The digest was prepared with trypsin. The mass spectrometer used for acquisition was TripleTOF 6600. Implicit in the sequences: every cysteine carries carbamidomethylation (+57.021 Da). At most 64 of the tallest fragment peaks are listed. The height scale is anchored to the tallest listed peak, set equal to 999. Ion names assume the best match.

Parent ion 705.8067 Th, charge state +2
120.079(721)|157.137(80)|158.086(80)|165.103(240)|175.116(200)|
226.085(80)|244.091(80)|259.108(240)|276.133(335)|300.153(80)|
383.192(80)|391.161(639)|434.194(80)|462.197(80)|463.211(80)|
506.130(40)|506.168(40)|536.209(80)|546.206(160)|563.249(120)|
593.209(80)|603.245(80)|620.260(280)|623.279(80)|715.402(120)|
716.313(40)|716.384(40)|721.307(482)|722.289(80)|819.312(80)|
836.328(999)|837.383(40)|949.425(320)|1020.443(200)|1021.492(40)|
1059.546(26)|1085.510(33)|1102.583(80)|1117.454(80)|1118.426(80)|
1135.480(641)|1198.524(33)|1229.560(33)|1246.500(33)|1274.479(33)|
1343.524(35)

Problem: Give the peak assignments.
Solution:
mz,ion
175.116,y1 +R
620.260,y5
721.307,y6 +T
836.328,y7 +D
949.425,y8 +L
1020.443,y9 +A
1135.480,y10 +D
276.133,b2 +FQ
391.161,b3 +D
462.197,b4 +A
546.206,y4-NH3
819.312,y7-NH3
1117.454,y10-H2O
1246.500,y11-NH3
623.279,y11-H2O^2
259.108,b2-NH3
244.091,QD internal
300.153,DAL internal
120.079,imm(F)

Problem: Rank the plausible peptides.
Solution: FQDALDTGNCNR
How sure: very high, 99%

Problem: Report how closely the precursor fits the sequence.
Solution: Error -0.4 ppm vs. calculated m/z 705.8070.

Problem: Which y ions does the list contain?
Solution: y1, y5, y6, y7, y8, y9 and y10.